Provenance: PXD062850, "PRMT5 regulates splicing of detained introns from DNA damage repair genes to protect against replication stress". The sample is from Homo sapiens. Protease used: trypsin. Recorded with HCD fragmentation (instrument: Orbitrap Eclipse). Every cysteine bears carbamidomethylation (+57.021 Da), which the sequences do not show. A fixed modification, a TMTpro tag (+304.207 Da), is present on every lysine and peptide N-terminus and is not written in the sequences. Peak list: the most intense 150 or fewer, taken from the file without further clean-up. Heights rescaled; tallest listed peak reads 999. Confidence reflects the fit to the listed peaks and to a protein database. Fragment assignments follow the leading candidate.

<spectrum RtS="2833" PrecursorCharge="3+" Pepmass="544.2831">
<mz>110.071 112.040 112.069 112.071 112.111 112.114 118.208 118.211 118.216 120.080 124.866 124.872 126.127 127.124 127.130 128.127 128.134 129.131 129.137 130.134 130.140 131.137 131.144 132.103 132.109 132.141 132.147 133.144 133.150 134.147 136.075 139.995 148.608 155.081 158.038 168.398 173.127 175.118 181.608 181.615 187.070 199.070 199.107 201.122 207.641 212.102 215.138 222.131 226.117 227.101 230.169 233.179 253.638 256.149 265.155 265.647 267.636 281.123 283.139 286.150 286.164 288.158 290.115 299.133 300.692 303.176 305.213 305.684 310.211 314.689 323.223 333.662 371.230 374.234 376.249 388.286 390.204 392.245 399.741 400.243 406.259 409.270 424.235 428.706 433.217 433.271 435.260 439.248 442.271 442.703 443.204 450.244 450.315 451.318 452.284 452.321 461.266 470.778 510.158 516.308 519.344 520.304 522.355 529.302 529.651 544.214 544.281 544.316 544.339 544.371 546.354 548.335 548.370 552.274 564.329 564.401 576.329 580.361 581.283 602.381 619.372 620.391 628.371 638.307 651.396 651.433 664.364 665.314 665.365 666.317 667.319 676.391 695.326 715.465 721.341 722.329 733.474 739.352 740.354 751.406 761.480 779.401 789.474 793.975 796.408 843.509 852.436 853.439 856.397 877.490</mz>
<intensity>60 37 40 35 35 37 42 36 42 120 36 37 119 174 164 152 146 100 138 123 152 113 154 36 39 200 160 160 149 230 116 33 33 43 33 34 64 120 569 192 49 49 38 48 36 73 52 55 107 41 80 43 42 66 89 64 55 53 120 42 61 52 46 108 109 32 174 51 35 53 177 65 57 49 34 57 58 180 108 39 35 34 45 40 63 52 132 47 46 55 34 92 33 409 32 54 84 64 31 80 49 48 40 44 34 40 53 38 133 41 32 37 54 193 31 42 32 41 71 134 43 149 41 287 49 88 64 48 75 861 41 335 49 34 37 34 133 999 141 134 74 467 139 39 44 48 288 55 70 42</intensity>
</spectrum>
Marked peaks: y1 = 175.12 | y2 = 303.18 | y3 = 450.24 | y4 = 581.28 | y5 = 638.31 | y6 = 739.35 | y7 = 852.44 | b1 = 392.25 | b2 = 552.27 | b3 = 666.32 | b4 = 779.40 | y2-NH3 = 286.15 | y3-NH3 = 433.22 | y6-H2O = 721.34 | y6-NH3 = 722.33 | a4 = 751.41 | precursor 3+ = 544.28 | TGM internal = 290.12 | immonium F = 120.08 | whole tag = 305.21 | tag reporter = 126.13 | tag reporter = 127.12 | tag reporter = 127.13 | tag reporter = 128.13 | tag reporter = 128.13 | tag reporter = 129.13 | tag reporter = 129.14 | tag reporter = 130.13 | tag reporter = 130.14 | tag reporter = 131.14 | tag reporter = 131.14 | tag reporter = 132.14 | tag reporter = 132.15 | tag reporter = 133.14 | tag reporter = 133.15 | tag reporter = 134.15 | b3 isotope = 667.32 | y6 isotope = 740.35 | y7 isotope = 853.44
Potential peptides:
1) SCNLITGMFQR (99%)
Modified residues: only the fixed ones | Chemical formula: C63[13C]7H116N18[15N]2O20S2 | Calculated monoisotopic mass: 1629.8292 Da | Precursor mass error: -1.0 ppm | Bond coverage: 10 of 10 | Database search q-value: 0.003 | Protein match: Elongation factor 1-gamma (EEF1G, P26641) | Measured neutral mass: 1629.827 Da | Specificity: one end was not made by the enzyme | Residues the ladder does not order: none